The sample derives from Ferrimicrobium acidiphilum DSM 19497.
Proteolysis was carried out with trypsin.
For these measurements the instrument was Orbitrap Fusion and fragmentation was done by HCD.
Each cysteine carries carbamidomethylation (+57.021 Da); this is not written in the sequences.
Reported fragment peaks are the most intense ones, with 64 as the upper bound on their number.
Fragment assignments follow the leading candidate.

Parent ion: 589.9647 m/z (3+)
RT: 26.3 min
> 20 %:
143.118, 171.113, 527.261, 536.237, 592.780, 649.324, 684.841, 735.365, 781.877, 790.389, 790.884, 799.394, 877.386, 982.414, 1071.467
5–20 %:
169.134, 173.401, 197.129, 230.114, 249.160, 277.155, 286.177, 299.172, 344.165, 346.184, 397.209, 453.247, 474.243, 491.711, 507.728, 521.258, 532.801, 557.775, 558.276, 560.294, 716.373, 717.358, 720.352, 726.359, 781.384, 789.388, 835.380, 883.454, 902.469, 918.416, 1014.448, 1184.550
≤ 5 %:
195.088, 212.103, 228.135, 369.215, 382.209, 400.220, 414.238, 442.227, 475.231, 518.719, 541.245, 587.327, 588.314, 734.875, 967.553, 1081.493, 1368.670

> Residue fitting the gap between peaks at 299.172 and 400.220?
The residue mass of threonine (T) is 101.048, which matches the gap of 101.048.

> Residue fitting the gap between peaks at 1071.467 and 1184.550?
The gap comes to 113.083. The residue that fits is leucine or isoleucine (L/I), residue mass 113.084.

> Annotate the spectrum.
{"346.184": "y_3+", "475.231": "y_4+", "588.314": "y_5+", "717.358": "y_6+", "877.386": "y_7+", "1014.448": "y_8+", "507.728": "y_8++", "1071.467": "y_9+", "536.237": "y_9++", "1184.550": "y_10+", "592.780": "y_10++", "649.324": "y_11++", "1368.670": "y_12+", "684.841": "y_12++", "735.365": "y_13++", "799.394": "y_14++", "171.113": "b_2+", "299.172": "b_3+", "400.220": "b_4+", "726.359": "y_13-H2O++", "790.389": "y_14-H2O++", "790.884": "y_14-NH3++", "382.209": "b_4-H2O+", "453.247": "b_5-H2O+", "143.118": "a_2+", "195.088": "int GH", "212.103": "int QT-H2O", "228.135": "int VQ", "230.114": "int QT", "286.177": "int TAL", "414.238": "int QTAL"}

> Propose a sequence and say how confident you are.
AVQTALIGHCELQ[Deamidated]GNR (prob. 95%)

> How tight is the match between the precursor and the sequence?
Taking 589.9651 as the calculated m/z, the error equals -0.6 ppm.

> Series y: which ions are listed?
y3, y4, y5, y6, y7, y8, y9, y10, y11, y12, y13 and y14.

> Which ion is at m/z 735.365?
At m/z 735.365: y_13++, corresponding to the last 13 residues (TALIGHCELQGNR), charge 2+.